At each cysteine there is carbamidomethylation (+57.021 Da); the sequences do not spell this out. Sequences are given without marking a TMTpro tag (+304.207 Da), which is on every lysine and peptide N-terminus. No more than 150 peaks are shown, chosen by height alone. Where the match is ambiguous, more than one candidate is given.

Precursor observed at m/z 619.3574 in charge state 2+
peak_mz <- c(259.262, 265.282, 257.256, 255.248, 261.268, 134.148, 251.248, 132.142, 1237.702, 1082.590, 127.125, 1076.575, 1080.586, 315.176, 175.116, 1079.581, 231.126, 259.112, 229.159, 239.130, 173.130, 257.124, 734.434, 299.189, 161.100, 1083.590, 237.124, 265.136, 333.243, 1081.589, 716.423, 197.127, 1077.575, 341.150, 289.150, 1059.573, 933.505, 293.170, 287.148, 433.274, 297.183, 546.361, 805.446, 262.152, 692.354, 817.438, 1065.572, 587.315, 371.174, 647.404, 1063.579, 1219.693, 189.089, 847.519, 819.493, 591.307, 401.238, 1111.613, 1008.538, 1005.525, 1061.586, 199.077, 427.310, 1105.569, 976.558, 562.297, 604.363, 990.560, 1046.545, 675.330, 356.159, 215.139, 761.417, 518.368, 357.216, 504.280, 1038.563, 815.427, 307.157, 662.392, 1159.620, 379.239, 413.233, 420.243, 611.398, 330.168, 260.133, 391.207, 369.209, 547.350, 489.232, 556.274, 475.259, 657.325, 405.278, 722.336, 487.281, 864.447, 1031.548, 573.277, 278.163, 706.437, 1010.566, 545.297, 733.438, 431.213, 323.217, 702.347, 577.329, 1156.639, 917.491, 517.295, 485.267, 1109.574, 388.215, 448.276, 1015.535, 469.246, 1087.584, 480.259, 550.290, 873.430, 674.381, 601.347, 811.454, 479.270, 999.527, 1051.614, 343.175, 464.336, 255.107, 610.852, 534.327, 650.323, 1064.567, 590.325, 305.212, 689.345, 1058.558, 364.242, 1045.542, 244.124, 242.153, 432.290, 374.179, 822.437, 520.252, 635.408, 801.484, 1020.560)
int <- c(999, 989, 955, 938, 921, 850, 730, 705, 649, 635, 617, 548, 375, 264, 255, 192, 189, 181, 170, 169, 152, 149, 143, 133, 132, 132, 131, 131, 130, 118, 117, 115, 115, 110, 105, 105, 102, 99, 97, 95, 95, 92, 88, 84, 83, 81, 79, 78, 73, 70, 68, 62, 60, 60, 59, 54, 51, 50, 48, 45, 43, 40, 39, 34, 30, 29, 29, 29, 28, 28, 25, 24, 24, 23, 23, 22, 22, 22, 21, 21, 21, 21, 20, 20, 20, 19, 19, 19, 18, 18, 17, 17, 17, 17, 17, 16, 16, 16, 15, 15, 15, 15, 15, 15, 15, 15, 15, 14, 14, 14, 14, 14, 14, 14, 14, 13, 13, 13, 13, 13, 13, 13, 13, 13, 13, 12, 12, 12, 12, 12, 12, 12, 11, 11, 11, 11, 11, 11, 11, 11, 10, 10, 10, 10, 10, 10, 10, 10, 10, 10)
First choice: QITSLESR, highly likely, 90%
PTMs: only the fixed ones | Theoretical neutral mass: 1236.6999 Da | Error: +0.3 ppm | Bond coverage: 7 of 7 | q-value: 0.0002 | Protein's organism: Cricetulus griseus | Residues whose order the peaks leave open: none
Fragment assignments:
mz,ion
134.148,reporter ion
132.142,reporter ion
1237.702,prec
127.125,reporter ion
175.116,y1
734.434,b4
716.423,b4-H2O
287.148,y5-H2O++
433.274,b1
546.361,b2
805.446,y7
262.152,y2
692.354,y6
647.404,b3
1063.579,b7
847.519,b5
591.307,y5
976.558,b6
675.330,y6-NH3
518.368,a2
504.280,y4
405.278,a1
706.437,a4
610.852,prec-NH3++
305.212,tag ion
244.124,y4-NH3++

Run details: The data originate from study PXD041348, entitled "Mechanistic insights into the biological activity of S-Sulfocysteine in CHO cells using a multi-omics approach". The sample material stems from Cricetulus griseus. Experimental condition: run type: fraction series; strain: CHO-K1 GS; material: cells; extract: tryptic peptides, high pH reversed-phase fraction; fraction: fraction 2. Peptides were generated by digestion with trypsin. The instrument was timsTOF Pro.